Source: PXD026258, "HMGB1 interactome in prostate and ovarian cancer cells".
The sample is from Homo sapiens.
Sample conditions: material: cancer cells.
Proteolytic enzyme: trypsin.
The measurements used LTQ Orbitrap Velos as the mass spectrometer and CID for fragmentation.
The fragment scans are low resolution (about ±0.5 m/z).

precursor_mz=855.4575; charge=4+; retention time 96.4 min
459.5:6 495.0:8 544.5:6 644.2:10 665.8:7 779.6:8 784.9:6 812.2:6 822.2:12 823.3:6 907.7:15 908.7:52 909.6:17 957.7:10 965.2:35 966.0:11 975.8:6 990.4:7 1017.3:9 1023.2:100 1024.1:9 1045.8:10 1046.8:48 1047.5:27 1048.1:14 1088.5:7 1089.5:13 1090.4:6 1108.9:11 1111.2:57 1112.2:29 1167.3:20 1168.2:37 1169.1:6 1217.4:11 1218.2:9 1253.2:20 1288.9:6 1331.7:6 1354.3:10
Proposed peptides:
1. NTPSPDVTLGTNPGTEDIQFPIQKIPLGLDLK, 60%
Interpreted peaks:
ion	m/z
y21+++	779.6
b8	812.2
y20++	1111.2
y21++	1168.2